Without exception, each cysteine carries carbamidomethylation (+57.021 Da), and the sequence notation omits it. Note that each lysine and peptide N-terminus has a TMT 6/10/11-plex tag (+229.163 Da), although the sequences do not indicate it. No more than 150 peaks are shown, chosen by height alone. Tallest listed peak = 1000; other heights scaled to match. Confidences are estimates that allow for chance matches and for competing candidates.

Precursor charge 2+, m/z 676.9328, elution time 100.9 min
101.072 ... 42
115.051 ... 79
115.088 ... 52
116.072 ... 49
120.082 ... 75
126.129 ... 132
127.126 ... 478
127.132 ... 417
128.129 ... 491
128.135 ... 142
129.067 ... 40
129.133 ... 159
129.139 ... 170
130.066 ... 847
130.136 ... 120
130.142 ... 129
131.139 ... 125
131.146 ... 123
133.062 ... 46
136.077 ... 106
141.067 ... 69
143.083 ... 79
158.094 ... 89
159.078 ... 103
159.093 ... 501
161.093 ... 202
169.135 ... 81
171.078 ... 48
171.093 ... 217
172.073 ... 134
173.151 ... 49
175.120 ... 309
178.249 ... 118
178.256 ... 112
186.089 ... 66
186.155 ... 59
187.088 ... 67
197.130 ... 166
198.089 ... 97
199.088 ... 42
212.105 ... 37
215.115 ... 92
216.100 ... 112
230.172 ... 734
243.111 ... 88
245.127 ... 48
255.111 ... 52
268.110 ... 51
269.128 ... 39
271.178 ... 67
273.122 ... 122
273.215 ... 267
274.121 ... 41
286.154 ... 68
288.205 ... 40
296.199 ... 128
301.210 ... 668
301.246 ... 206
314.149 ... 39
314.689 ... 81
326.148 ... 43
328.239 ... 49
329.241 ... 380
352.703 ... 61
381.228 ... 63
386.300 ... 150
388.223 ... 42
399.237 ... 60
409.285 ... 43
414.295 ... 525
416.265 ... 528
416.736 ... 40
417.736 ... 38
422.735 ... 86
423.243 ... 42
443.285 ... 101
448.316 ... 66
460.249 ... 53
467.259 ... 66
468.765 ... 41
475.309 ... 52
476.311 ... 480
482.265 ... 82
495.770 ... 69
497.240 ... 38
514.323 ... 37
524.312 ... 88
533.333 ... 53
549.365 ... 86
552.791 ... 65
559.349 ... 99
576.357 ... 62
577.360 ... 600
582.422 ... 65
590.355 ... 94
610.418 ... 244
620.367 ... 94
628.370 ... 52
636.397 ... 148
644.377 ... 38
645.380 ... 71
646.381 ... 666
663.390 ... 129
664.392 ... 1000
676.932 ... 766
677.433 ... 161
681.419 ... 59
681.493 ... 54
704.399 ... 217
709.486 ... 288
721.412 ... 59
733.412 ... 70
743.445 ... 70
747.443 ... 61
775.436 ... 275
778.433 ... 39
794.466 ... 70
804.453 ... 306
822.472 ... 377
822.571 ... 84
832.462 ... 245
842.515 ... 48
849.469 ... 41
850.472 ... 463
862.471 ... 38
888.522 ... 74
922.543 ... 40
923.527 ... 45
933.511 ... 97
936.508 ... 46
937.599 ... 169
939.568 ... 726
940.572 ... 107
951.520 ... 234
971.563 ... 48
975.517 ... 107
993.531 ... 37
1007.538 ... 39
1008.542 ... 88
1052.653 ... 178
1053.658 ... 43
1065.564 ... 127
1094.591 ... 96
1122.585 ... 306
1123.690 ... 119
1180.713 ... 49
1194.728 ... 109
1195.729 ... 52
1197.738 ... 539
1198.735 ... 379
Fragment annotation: 175.120 y1 | 288.205 y2 | 416.265 y3 | 644.377 y5 | 743.445 y6 | 842.515 y7 | 939.568 y8 | 1052.653 y9 | 301.210 b1 | 414.295 b2 | 610.418 b4 | 709.486 b5 | 822.571 b6 | 937.599 b7 | 158.094 y1-NH3 | 271.178 y2-NH3 | 399.237 y3-NH3 | 922.543 y8-NH3 | 273.215 a1 | 386.300 a2 | 582.422 a4 | 681.493 a5 | 676.932 p²⁺ | 296.199 internal PVV | 409.285 internal LPVV | 524.312 internal PVVID | 101.072 immonium Q | 230.172 whole tag | 126.129 tag reporter | 127.126 tag reporter | 127.132 tag reporter | 128.129 tag reporter | 128.135 tag reporter | 129.133 tag reporter | 129.139 tag reporter | 130.136 tag reporter | 130.142 tag reporter | 131.139 tag reporter | 131.146 tag reporter | 677.433 p²⁺ M+1 | 940.572 y8 M+1 | 1053.658 y9 M+1
Top candidate: ALPVVIDQLR (confident, 99%)
Calculated mass: 1351.8390 Da | Share of listed intensity explained: 39% | Backbone bonds with an ion: 9 of 9 | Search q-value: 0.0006 | Protein: Polysaccharide deacetylase (Dhaf_3012, B8FYW2) | Organism: Desulfitobacterium hafniense | Observed mass: 1351.851 Da | Stretches of unproven order: none

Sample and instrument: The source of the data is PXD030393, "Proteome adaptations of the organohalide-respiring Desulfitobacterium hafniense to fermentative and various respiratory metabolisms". Sample from Desulfitobacterium hafniense DCB-2. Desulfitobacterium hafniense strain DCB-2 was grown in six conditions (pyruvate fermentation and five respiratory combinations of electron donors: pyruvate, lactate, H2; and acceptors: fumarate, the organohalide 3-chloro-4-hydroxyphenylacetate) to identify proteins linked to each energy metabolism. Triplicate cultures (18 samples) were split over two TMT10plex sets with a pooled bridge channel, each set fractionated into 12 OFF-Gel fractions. Digestion enzyme: trypsin. The instrument was Orbitrap Fusion Lumos, and the fragmentation method was HCD.